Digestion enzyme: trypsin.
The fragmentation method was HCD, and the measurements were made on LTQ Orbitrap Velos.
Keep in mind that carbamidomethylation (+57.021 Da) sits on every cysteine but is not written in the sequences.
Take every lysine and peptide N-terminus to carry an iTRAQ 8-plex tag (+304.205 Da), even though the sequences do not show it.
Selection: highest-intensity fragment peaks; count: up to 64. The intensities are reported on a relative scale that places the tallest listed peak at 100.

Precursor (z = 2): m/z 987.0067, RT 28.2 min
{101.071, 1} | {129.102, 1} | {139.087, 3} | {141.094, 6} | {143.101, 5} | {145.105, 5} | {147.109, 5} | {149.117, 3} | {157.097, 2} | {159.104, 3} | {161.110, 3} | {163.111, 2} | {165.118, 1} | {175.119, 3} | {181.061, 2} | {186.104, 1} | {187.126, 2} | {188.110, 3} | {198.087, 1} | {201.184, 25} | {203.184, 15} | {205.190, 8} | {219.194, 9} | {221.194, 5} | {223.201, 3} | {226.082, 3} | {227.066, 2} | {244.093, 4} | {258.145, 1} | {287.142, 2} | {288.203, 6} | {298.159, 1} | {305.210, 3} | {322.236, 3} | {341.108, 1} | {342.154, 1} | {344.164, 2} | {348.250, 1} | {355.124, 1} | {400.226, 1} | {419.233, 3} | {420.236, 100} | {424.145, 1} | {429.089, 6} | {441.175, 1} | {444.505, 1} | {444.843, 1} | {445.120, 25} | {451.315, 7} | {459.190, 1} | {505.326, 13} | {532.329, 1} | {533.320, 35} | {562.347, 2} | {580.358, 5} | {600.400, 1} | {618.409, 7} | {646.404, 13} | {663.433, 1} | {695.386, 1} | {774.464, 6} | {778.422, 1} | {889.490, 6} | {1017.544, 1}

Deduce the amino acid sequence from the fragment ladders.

Since the precursor at m/z 987.0067 has charge 2+, its neutral mass is 1971.999 Da.

In the y series, reading runs from the C-terminus and begins at water plus a proton (19.018):
y1 451.315: +432.297 = K(+304.21)
y2 580.358: +129.043 = E
y3 695.386: +115.028 = D
Step from the final y ion to the whole peptide (MH+): 1277.62 = unidentified residues

The b-ion series, read from the N-terminus, with a start of 1.007 (one proton):
b1 420.236: +419.229 = D with the terminal +304.21
b2 533.320: +113.084 = L/I
b3 646.404: +113.084 = L/I
b4 774.464: +128.060 = Q
b5 889.490: +115.026 = D
b6 1017.544: +128.054 = Q

Across the two ladders, b 1017.544 to the complement of y 695.386: 261.08 = a gap (could be C(+57.02) + T, or M(+15.99) + N, in either order)

These steps get as far as DLLQDQ[gap 261.08]DEK, leaving the gaps open. I and L are not distinguished.

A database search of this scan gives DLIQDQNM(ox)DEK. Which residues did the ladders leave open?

261.08 = NM(ox) (calculated 261.078)
Its calculated mass is 1972.003 Da, and the precursor gives 1971.999.

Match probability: 99%
Fragment ions:
  101.071 imm(Q)
  244.093 int. QD
  305.210 cleaved tag
  420.236 b1
  451.315 y1
  505.326 a2
  533.320 b2
  562.347 y2-H2O
  580.358 y2
  618.409 a3
  646.404 b3
  695.386 y3
  774.464 b4
  778.422 y4-CH4SO
  889.490 b5
  1017.544 b6